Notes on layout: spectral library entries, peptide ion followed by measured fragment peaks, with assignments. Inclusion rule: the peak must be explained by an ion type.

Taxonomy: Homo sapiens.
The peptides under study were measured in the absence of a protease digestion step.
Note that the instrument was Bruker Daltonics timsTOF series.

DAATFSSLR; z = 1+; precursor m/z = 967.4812
258.107 5 b3
341.145 7 b4-H2O
359.150 12 b4
423.184 4 int(TFSS)
445.237 3 y4-NH3
462.256 4 y4
488.206 8 b5-H2O
506.216 7 b5
662.285 8 b7-H2O
693.361 3 y6-NH3
775.349 4 b8-H2O
781.428 5 y7
793.366 3 b8
834.450 8 y8-H2O
852.452 100 y8
949.469 64 precursor-H2O
Chance of being right: 99%

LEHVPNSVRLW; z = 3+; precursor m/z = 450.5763
249.093 9 int(EH-H2O)
267.102 8 int(EH)
343.203 6 int(SVR)
362.177 6 b3-H2O
380.187 34 b3
456.289 5 int(SVRL)
457.247 18 y3-NH3
474.277 41 y3
479.256 22 b4
554.303 5 y9 2+
573.349 46 y4
576.309 8 b5
610.318 5 y10-NH3 2+
642.369 7 y5-H2O
660.375 100 y5
690.351 10 b6
756.414 5 y6-H2O
757.394 15 y6-NH3
853.463 6 y7-H2O
854.446 34 y7-NH3
871.474 50 y7
970.548 9 y8
Chance of being right: 99%

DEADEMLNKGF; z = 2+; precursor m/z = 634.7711
217.076 9 a2
245.072 14 b2
316.108 10 b3
351.201 16 y3
431.137 22 b4
465.240 50 y4
488.210 27 int(EMLN)
542.167 7 b5-H2O
560.184 27 b5
561.301 14 y5-NH3
578.323 48 y5
691.218 20 b6
709.365 98 y6
804.293 7 b7
820.396 8 y7-H2O
838.407 63 y7
918.358 8 b8
935.399 8 y8-H2O
953.435 100 y8
1007.447 20 y9-NH3
1024.469 86 y9
1103.466 25 b10
Chance of being right: 99%

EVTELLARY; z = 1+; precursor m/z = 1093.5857
427.250 7 int(ELLA)
441.193 30 b4-H2O
459.205 28 b4
522.296 10 y4
544.298 6 a5
554.274 14 b5-H2O
572.284 37 b5
635.384 89 y5
685.371 24 b6
764.428 8 y6
895.459 23 b8-NH3
912.509 31 b8
964.527 14 y8
1075.572 100 precursor-H2O
Chance of being right: 99%

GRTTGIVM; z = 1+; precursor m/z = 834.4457
315.174 6 b3
373.199 23 int(TTGI)
399.195 10 b4-NH3
416.218 12 b4
456.215 56 b5-NH3
520.277 8 y5
558.332 43 a6
569.300 98 b6-NH3
586.327 50 b6
621.322 9 y6
657.398 100 a7
668.370 46 b7-NH3
685.395 87 b7
760.393 12 y7-NH3
816.431 97 precursor-H2O
817.422 15 precursor-NH3
Chance of being right: 99%

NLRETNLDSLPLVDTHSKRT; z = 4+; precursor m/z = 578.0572
355.679 1 b6-H2O 2+
422.715 1 y7 2+
425.236 3 int(PLVD)
491.286 6 y4
501.235 1 int(RETN)
586.324 3 a5
614.318 5 b5
628.343 6 y5
633.858 2 y11 2+
694.700 2 y18 3+
711.337 2 b6-NH3
725.887 3 y13-H2O 2+
728.363 32 b6
827.408 1 y7-NH3
841.446 8 b7
844.418 15 y7
943.491 24 y8
956.467 10 b8
1025.497 15 b9-H2O
1043.511 15 b9
1056.568 16 y9
1135.610 8 y10-H2O
1153.621 100 y10
1156.585 5 b10
1353.740 10 y12
1468.757 9 y13
1581.860 2 y14
Chance of being right: 99%